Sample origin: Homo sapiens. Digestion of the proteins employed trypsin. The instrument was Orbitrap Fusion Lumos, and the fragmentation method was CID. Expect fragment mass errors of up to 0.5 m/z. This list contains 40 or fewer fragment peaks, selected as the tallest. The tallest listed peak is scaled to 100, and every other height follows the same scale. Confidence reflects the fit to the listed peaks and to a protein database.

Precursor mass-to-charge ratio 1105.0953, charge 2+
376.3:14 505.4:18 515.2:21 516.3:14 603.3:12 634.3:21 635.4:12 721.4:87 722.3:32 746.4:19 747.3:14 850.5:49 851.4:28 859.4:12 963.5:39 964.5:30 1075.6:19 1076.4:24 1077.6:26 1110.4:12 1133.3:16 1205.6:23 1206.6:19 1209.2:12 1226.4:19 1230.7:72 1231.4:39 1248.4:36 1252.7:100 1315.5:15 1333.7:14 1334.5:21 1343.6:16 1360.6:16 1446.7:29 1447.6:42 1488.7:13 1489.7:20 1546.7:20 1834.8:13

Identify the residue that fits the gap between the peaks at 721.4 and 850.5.
The spacing comes out at 129.1. That corresponds to glutamate (E), residue mass 129.0.

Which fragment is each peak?
721.4 (y4) | 850.5 (y5) | 963.5 (y6) | 722.3 (y4 13C) | 964.5 (y6 13C) | 1446.7 (y10) | 851.4 (y5 13C) | 1076.4 (y7) | 1205.6 (y8) | 634.3 (y3) | 1206.6 (y8 13C) | 746.4 (b7-NH3) | 505.4 (y2) | 1333.7 (y9) | 376.3 (y1) | 1488.7 (b13) | 859.4 (b8-NH3) | 603.3 (y8²⁺)

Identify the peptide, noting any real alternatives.
  QSTSFLVLQEILESEEK(tmt) | 99%

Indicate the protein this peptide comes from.
PDZ and LIM domain protein 1 (PDLIM1, O00151), residues 212 to 228.

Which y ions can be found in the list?
y1, y2, y3, y4, y5, y6, y7, y8, y9 and y10.